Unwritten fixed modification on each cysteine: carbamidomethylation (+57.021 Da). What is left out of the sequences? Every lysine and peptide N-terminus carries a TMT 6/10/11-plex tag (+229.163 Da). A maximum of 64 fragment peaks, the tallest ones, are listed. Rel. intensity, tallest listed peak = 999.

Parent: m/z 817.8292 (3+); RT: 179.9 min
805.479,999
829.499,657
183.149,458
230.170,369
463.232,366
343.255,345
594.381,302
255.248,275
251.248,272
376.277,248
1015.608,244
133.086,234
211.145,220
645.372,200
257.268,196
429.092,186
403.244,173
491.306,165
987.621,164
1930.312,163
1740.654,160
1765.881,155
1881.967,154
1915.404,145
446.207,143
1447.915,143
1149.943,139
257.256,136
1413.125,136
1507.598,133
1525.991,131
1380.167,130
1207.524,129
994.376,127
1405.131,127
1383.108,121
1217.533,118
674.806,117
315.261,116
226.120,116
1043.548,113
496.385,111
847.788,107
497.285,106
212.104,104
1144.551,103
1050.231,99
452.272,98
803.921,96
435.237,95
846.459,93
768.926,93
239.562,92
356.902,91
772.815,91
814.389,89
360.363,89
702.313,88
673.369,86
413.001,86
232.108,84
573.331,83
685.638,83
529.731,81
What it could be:
#1 LPPGPNPLPLIGNLPQIDK, 90%
Modified residues: only the fixed ones | Molecular formula: C109[13C]8H193N25[15N]2O29 | Calculated monoisotopic mass: 2450.4667 Da | Share of listed intensity explained: 36% | Bond coverage: 7 of 18
Peak labels: {"376.277": "y1+", "491.306": "y2+", "829.499": "y5+", "343.255": "b1+", "594.381": "b4+", "805.479": "b6+", "1015.608": "b8+", "315.261": "a1+", "987.621": "a8+", "463.232": "int(PPGPN)", "230.170": "cleaved tag"}

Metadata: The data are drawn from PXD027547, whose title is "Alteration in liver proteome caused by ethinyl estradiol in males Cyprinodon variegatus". Sample species: Cyprinodon variegatus. Experimental condition: run type: fraction series; material: liver; sex: male; TMT mix: 5 ethinyl estradiol 100 ng/L pools and 5 solvent control (DMSO) pools; time: 7 days exposure. The digest was prepared with trypsin. Analysis was carried out on LTQ Orbitrap Elite.